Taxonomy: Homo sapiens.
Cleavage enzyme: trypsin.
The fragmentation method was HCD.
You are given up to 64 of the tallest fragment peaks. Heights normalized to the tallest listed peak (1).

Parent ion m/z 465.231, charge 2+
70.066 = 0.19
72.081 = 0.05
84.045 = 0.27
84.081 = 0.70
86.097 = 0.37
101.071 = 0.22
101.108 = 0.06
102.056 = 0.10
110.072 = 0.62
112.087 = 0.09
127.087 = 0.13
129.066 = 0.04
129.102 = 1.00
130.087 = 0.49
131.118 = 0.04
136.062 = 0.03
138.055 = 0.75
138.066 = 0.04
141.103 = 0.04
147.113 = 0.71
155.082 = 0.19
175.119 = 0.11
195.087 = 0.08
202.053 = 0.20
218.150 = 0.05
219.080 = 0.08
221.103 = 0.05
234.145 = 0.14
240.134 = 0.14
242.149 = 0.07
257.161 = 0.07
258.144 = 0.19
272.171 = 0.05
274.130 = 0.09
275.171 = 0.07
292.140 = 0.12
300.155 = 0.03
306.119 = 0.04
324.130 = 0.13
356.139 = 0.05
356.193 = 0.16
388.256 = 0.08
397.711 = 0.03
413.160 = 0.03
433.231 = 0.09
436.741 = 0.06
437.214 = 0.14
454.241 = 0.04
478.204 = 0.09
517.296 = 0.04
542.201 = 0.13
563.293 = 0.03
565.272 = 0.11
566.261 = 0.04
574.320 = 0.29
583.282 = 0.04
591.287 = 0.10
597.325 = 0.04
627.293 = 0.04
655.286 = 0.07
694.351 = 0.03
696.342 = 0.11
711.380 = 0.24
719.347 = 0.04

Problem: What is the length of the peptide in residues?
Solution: 8 residues long.

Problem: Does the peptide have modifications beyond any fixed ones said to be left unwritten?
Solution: Yes, modified as follows: oxidation on M2.

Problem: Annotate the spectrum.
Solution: 84.05 -> Imm-E-18, 84.08 -> Imm-K-17, 86.10 -> Imm-L/I, 101.07 -> Imm-Q, 101.11 -> Imm-K, 102.06 -> Imm-E, 110.07 -> Imm-H, 129.10 -> y1-18, 130.09 -> y1-17, 147.11 -> y1, 155.08 -> b2-64, 219.08 -> b2, 257.16 -> y2-18, 258.14 -> y2-17, 275.17 -> y2, 292.14 -> b3-64, 300.16 -> GEL internal, 306.12 -> HGE-18 internal, 324.13 -> HGE internal, 356.14 -> b3, 356.19 -> y6(2+), 388.26 -> y3, 413.16 -> b4, 433.23 -> precursor-64(2+), 437.21 -> HGEL internal, 478.20 -> b5-64, 517.30 -> y4, 542.20 -> b5, 574.32 -> y5, 591.29 -> b6-64, 627.29 -> a6, 655.29 -> b6, 694.35 -> y6-17, 711.38 -> y6, 719.35 -> b7-64

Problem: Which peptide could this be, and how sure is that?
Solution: AM(+15.99)HGELQK
Match confidence: 0.99

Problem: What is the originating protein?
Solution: DNA-dependent protein kinase catalytic subunit (PRKDC, P78527), residues 3068 to 3075.

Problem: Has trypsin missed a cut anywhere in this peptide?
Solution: No site was missed.

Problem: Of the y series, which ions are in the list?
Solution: y1, y2, y3, y4, y5 and y6.

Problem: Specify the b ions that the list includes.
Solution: b2, b3, b4, b5 and b6.